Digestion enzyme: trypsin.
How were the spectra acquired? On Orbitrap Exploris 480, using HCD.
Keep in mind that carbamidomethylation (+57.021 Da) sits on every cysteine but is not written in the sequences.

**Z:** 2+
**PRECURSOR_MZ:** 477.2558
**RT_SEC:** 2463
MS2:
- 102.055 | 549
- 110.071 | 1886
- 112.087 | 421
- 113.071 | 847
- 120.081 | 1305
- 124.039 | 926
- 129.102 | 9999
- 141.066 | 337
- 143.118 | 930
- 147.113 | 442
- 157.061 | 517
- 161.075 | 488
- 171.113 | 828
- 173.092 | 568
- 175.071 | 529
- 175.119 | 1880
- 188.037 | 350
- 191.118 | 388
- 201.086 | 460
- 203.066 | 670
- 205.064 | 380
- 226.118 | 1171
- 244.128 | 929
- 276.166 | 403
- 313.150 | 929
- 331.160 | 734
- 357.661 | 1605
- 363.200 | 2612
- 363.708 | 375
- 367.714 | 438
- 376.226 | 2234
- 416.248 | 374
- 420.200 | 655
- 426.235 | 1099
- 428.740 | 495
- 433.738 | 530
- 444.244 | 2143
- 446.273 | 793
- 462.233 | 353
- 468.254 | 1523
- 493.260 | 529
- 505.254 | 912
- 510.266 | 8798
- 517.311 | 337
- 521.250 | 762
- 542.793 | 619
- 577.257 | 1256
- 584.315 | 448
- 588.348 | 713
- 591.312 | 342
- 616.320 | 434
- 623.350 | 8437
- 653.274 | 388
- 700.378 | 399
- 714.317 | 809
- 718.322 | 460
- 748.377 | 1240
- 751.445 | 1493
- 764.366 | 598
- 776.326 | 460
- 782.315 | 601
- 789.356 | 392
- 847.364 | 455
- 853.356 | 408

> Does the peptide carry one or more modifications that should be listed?
No reportable modification.

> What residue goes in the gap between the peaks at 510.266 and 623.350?
The gap equals 113.084 and corresponds to leucine or isoleucine (L/I), which has a residue mass of 113.084.

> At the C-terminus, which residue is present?
Arginine [R].

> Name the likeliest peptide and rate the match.
SDKLFSTR [firm, 99%]

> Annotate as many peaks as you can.
112.087 → immonium R-NH3
120.081 → immonium F
175.071 → a(2)
175.119 → y(1)
203.066 → b(2)
244.128 → internal-DK
276.166 → y(2)
313.150 → b(3)-H2O
331.160 → b(3)
363.200 → y(3)
367.714 → y(6)-NH3++
376.226 → y(6)++
416.248 → a(4)
426.235 → b(4)-H2O
433.738 → y(7)++
444.244 → b(4)
468.254 → parent-H2O++
510.266 → y(4)
591.312 → b(5)
623.350 → y(5)
751.445 → y(6)

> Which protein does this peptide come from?
Uncharacterized protein (EHI47_27795, A0A444HPZ6, Rhizobium leguminosarum), residues 2 to 9 (not unique: other genes encoding it, 12).

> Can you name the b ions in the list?
b2, b3, b4 and b5.

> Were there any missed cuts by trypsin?
Yes, 1: after K3.

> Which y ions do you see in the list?
y1, y2, y3, y4, y5, y6 and y7.